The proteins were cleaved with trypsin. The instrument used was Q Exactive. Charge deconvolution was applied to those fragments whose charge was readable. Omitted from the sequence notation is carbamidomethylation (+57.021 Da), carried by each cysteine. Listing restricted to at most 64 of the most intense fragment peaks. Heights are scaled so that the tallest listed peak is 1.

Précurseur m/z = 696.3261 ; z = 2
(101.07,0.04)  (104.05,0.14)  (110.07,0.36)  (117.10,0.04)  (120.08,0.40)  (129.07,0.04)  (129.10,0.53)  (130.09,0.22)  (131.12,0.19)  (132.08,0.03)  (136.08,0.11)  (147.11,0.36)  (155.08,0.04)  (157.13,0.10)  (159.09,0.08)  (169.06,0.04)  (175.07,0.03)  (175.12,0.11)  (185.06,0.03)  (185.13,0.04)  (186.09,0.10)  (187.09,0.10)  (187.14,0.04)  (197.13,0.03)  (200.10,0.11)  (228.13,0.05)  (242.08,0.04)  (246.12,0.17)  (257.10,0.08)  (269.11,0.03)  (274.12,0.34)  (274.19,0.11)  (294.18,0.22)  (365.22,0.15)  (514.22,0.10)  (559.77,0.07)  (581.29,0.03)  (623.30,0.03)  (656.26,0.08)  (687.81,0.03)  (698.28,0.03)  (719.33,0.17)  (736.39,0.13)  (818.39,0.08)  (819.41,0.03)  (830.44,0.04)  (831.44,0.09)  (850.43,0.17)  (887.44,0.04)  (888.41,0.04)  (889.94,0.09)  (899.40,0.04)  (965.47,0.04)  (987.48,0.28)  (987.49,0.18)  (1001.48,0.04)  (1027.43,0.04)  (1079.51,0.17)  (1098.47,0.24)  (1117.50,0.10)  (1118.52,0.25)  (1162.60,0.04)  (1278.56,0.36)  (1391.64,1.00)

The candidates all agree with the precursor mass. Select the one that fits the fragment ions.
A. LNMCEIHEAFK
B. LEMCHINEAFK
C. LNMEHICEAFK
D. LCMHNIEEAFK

Option D: LCMHNIEEAFK. A count of matched b and y ions gives 8 for A, 7 for B, 8 for C and 15 for D.

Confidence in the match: 99%
Peak assignments: [(104.05, "immonium M"), (110.07, "immonium H"), (120.08, "immonium F"), (129.10, "y1-H2O"), (130.09, "y1-NH3"), (147.11, "y1"), (228.13, "internal NI"), (246.12, "a2"), (269.11, "internal MH"), (274.12, "b2"), (294.18, "y2"), (365.22, "y3"), (514.22, "b8(2+)"), (559.77, "y9(2+)"), (623.30, "y5"), (656.26, "b5"), (687.81, "prec-NH3(2+)"), (736.39, "y6"), (850.43, "y7"), (987.49, "y8"), (1027.43, "b8"), (1098.47, "b9"), (1118.52, "y9"), (1278.56, "y10"), (1391.64, "prec")]